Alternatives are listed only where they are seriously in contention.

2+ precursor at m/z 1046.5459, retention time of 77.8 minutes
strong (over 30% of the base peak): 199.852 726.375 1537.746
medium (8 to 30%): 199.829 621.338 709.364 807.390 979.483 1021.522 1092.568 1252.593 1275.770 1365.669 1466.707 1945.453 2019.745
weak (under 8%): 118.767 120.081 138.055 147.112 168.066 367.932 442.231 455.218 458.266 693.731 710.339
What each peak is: y4 (458.266), y5 (621.338), y7 (807.390), y9 (1021.522), y10 (1092.568), y11 (1252.593), y12 (1365.669), y13 (1466.707), y14 (1537.746), b4 (442.231)
Match: IAEQIATLC(cam)ATLGEYPSVR
Estimated confidence: 99%
Also possible: n/a
Elemental formula: C91H150N24O30S
Matched intensity: 32%
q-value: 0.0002
Measured neutral mass: 2091.077 Da

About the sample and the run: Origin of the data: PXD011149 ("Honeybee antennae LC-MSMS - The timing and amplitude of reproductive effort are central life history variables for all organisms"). Organism of origin: Apis mellifera. The digesting enzyme was trypsin. Acquisition instrument: Q Exactive.